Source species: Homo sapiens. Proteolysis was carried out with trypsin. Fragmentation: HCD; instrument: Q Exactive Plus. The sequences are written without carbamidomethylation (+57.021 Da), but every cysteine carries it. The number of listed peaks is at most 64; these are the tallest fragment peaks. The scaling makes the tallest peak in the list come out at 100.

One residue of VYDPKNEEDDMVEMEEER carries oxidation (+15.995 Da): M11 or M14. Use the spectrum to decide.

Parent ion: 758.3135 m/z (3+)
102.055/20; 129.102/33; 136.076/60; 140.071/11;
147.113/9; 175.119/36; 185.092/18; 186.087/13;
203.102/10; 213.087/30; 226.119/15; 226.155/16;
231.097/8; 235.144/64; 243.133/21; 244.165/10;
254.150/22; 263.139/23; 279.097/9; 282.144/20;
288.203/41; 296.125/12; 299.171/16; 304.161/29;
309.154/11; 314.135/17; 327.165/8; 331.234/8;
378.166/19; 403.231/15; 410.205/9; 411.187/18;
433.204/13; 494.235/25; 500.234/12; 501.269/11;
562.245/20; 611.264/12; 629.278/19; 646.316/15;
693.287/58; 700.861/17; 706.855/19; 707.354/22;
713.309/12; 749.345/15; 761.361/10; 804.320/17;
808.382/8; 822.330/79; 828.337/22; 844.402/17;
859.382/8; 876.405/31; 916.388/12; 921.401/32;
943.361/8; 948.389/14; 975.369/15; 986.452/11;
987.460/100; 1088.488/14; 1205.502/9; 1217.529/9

The site that agrees with y(5) at 693.287, y(6) at 822.330 and y(7) at 921.401 is M11 and not M14. Modification site M11, peptide VYDPKNEEDDM(ox)VEMEEER.

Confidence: 99%
Interpreted peaks: 175.119 -> y(1), 304.161 -> y(2), 433.204 -> y(3), 562.245 -> y(4), 693.287 -> y(5), 822.330 -> y(6), 921.401 -> y(7), 948.389 -> y(15)++, 263.139 -> b(2), 378.166 -> b(3), 1205.502 -> b(10), 804.320 -> y(6)-H2O, 916.388 -> y(15)-CH4SO++, 235.144 -> a(2), 713.309 -> int. PKNEED, 102.055 -> imm(E), 136.076 -> imm(Y)